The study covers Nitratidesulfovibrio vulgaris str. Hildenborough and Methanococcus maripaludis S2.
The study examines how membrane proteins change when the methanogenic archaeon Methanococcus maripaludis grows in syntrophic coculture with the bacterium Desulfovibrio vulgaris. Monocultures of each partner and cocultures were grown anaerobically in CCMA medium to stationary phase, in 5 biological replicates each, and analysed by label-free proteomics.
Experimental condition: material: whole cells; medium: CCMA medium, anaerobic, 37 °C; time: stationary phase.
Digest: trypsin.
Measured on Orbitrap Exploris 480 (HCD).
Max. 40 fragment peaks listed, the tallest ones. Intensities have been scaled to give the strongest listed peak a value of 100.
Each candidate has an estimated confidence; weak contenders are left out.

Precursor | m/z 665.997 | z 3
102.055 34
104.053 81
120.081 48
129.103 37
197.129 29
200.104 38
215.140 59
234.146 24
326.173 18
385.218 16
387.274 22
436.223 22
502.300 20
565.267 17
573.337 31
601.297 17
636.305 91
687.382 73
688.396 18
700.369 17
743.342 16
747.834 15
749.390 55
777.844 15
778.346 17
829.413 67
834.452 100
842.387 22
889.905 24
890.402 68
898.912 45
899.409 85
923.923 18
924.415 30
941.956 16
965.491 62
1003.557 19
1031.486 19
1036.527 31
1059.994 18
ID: QFLDPVEMAMFNADVIR 99%
Calculated monoisotopic mass: 1994.9594 Da
Bond coverage: 10 of 16
From protein: F420-dependent methylenetetrahydromethanopterin dehydrogenase (mtd, Q6M099)
Residues: 126-142
Residues the ladder does not order: Q1-P5, V15-R17
Identified fragments:
102.055 34 E immonium
104.053 81 M immonium
120.081 48 F immonium
129.103 37 unknown
197.129 29 internal PV
200.104 38 unknown
215.140 59 unknown
234.146 24 unknown
326.173 18 internal LDP
385.218 16 unknown
387.274 22 y3
436.223 22 unknown
502.300 20 y4
565.267 17 unknown
573.337 31 y5
601.297 17 b5
636.305 91 unknown
687.382 73 y6
688.396 18 unknown
700.369 17 b6
743.342 16 unknown
747.834 15 unknown
749.390 55 unknown
777.844 15 unknown
778.346 17 unknown
829.413 67 b7
834.452 100 y7
842.387 22 unknown
889.905 24 unknown
890.402 68 unknown
898.912 45 unknown
899.409 85 unknown
923.923 18 unknown
924.415 30 unknown
941.956 16 unknown
965.491 62 y8
1003.557 19 unknown
1031.486 19 b9
1036.527 31 y9
1059.994 18 unknown